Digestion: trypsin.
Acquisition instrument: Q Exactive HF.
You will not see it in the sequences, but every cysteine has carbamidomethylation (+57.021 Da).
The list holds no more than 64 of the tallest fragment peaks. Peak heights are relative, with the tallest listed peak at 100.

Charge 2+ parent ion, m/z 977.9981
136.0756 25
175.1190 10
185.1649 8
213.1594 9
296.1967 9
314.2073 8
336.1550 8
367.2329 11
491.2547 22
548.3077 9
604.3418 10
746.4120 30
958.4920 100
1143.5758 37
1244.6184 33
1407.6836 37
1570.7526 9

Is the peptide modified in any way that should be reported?
No, nothing to report.

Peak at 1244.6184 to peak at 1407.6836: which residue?
The peaks are 163.0652 apart, matching tyrosine (Y) with residue mass 163.0633.

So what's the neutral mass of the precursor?
M = (m/z − 1.00728) × 2 = 1953.982 Da.

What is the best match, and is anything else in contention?
LVTAYYTGQPDAAISTQR
Estimated confidence: 0.99

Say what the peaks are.
  136.08 imm(Y)
  175.12 y1
  185.16 a2
  213.16 b2
  296.20 b3-H2O
  314.21 b3
  336.16 TAY internal
  367.23 b4-H2O
  491.25 y4
  548.31 b5
  604.34 y5
  746.41 y7
  958.49 y9
  1143.58 y11
  1244.62 y12
  1407.68 y13
  1570.75 y14